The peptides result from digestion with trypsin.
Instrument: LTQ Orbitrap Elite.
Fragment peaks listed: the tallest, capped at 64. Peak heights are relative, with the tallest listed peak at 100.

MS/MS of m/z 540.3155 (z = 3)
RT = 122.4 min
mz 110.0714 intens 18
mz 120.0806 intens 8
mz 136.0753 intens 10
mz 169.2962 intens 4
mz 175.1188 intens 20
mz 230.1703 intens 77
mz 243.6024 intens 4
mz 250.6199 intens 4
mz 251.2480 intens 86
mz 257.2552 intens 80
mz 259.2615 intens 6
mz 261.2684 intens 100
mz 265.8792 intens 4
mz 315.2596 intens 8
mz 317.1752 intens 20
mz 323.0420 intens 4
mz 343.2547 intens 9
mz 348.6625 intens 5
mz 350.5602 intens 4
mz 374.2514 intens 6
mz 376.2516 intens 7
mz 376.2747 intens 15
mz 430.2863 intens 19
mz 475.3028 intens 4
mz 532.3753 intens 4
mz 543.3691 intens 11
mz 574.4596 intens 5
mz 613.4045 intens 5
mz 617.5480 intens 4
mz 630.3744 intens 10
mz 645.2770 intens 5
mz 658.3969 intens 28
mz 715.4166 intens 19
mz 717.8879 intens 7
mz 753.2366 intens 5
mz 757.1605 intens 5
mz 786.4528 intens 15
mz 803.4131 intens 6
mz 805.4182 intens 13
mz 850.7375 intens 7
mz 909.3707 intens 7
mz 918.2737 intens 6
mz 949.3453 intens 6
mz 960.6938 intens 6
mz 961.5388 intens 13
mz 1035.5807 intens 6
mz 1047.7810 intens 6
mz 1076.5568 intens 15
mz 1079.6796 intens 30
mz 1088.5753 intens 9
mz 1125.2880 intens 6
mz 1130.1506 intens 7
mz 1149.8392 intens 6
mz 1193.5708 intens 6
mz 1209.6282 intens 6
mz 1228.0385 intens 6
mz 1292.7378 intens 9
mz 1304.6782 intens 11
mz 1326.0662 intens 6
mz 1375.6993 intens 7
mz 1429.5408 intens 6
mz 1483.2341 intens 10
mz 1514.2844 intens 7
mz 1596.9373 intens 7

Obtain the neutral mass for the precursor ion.
Subtract 1.00728 from the m/z and multiply the result by 3: 1617.925 Da.

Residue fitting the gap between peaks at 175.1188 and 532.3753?
Gap 357.2565: lysine (K) with a TMT 6/10/11-plex tag, residue mass 357.2579.

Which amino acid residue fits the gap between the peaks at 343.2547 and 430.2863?
The match is serine (S): gap 87.0316, residue mass 87.0320.

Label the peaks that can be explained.
175.1188 = y(1) | 230.1703 = cleaved tag | 315.2596 = a(1) | 343.2547 = b(1) | 430.2863 = b(2) | 532.3753 = y(2) | 543.3691 = b(3) | 630.3744 = y(3)-NH3 | 658.3969 = b(4) | 715.4166 = b(5) | 786.4528 = b(6) | 961.5388 = y(6) | 1076.5568 = y(7)

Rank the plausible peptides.
#1 [TMT6plex]-LSLN[Deamidated]GAWDK[TMT6plex]R (prob. 99%)

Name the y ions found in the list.
y1, y2, y6 and y7.

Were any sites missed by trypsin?
1 in total, after K9.